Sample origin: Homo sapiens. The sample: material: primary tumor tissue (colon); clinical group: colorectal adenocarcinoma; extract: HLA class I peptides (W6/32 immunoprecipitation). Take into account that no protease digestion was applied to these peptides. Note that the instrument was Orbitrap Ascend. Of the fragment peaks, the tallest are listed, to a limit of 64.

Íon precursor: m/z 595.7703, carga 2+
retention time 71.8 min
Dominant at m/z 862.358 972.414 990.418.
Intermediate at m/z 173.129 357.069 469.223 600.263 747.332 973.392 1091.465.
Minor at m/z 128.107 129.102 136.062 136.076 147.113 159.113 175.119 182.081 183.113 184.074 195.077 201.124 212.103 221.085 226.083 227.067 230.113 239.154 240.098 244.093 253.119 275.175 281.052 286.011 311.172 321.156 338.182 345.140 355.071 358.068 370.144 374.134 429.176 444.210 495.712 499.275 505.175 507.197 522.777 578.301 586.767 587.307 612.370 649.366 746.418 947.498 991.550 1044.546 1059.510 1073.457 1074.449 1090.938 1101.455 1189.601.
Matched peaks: 175.119 (y1 +R), 338.182 (y2 +Y), 469.223 (y3 +M), 600.263 (y4 +M), 747.332 (y5 +F), 862.358 (y6 +D), 990.418 (y7 +Q), 495.712 (y7++), 1091.465 (y8 +T), 201.124 (b2 +VT), 444.210 (b4 +QD), 321.156 (y2-NH3), 972.414 (y7-H2O), 973.392 (y7-NH3), 1073.457 (y8-H2O), 1074.449 (y8-NH3), 183.113 (b2-H2O), 311.172 (b3-H2O), 173.129 (a2), 586.767 (p-H2O++), 212.103 (TQ-H2O internal), 230.113 (TQ internal), 244.093 (QD internal), 345.140 (TQD internal), 136.076 (immonium Y)
Candidate peptides:
  VTQDFMMYR	99%
Modified residues: none; Elemental formula: C52H79N13O15S2; Theoretical neutral mass: 1189.5260 Da; Error: +0.0 ppm; Intensity explained: 73%; Bonds covered: 8 of 8; Measured neutral mass: 1189.526 Da